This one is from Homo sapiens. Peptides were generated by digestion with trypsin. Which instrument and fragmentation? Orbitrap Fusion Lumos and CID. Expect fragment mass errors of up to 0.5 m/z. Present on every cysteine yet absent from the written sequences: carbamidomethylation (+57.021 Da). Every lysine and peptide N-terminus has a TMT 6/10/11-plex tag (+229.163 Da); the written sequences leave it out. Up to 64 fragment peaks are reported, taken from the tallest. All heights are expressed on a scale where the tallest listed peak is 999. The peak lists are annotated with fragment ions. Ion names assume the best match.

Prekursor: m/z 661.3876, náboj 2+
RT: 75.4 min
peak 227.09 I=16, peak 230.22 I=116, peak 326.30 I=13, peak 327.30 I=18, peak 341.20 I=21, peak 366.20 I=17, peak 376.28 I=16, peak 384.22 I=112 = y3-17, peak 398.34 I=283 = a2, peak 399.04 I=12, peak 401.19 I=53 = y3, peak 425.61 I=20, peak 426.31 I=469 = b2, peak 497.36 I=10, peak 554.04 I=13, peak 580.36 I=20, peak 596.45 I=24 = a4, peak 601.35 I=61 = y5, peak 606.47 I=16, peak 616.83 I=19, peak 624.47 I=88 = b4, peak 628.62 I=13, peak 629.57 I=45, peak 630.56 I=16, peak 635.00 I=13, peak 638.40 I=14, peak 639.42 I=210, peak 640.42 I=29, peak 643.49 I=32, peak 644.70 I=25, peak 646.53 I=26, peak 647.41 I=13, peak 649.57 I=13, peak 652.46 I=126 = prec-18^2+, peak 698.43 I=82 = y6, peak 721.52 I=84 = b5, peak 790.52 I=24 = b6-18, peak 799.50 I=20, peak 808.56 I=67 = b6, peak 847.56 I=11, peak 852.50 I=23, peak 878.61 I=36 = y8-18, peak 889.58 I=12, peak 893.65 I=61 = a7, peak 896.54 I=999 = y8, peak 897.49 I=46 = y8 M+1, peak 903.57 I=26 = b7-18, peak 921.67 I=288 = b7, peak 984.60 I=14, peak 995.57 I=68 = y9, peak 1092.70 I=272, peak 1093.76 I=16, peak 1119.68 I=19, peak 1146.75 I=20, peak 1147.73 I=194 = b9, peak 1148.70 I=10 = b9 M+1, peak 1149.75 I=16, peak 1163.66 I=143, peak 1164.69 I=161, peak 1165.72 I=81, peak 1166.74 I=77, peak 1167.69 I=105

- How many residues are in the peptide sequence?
  A total of 10 residues.

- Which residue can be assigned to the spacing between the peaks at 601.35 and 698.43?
  The step is 97.08; proline (P) has residue mass 97.05 and matches it.

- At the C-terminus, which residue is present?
  R = arginine.

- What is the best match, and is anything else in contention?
  PVPTPSLPER
Match confidence: 0.99